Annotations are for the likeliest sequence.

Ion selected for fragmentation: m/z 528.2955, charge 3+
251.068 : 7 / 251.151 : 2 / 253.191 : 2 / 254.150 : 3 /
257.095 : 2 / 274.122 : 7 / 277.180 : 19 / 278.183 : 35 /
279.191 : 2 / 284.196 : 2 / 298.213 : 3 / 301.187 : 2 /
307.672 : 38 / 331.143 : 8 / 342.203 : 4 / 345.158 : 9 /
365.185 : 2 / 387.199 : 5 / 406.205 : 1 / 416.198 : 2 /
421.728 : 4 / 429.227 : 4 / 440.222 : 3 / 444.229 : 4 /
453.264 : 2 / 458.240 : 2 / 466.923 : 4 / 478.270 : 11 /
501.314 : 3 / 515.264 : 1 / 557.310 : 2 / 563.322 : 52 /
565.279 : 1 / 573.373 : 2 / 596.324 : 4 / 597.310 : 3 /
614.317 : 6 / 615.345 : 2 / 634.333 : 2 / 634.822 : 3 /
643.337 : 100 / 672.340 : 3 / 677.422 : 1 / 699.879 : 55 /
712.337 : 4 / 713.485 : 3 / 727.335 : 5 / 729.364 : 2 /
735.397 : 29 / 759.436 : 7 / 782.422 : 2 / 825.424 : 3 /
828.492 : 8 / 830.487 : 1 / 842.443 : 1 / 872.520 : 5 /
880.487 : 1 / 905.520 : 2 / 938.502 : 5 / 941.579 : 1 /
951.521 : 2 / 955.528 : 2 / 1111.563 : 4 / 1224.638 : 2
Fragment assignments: 387.199 y3 +PDR, 307.672 y5²⁺ +AR, 729.364 y6 +D, 365.185 y6²⁺, 842.443 y7 +L, 421.728 y7²⁺, 955.528 y8 +L, 478.270 y8²⁺, 563.322 y10²⁺ +AV, 643.337 y11²⁺ +C[+57.0215], 429.227 y11³⁺, 699.879 y12²⁺ +I, 466.923 y12³⁺, 735.397 y13²⁺ +A, 298.213 b3 +LAI, 458.240 b4 +C[+57.0215], 596.324 y5-H2O, 597.310 y5-NH3, 712.337 y6-NH3, 825.424 y7-NH3, 938.502 y8-NH3, 634.333 y11-H2O²⁺, 634.822 y11-NH3²⁺, 274.122 int(IC[+57.0215]), 284.196 int(AVL), 331.143 int(C[+57.0215]AV), 342.203 int(LLD), 345.158 int(AIC[+57.0215]), 416.198 int(AIC[+57.0215]A), 440.222 int(DARP), 444.229 int(IC[+57.0215]AV)
Sequences that fit:
* LAIC[+57.0215]AVLLDARPDR: 99%
Modified residues: carbamidomethylation on C4; Chemical formula: C68H119N21O20S; Precursor mass error: -0.9 ppm; Matched intensity: 73%; Backbone bonds with an ion: 9 of 13; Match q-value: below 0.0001; Protein's organism: Myxococcus xanthus; Measured neutral mass: 1581.865 Da; Order taken from the database: A5-V6, A10-R11, P12-R14

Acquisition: The sample originates from Myxococcus xanthus. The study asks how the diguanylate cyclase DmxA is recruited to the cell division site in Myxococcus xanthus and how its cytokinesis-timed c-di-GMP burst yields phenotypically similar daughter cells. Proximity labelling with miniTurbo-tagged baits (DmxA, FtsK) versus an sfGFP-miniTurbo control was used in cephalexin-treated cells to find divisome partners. Conditions of this sample: material: cells; treatment: biotin 100 µM and cephalexin 35 µg/ml; time: 4 h; medium: 1% CTT liquid medium; extract: streptavidin enrichment of biotinylated proteins, on-bead tryptic digest. Proteins were cut into peptides with trypsin. Precursors were fragmented using HCD; instrument: Orbitrap Exploris 480.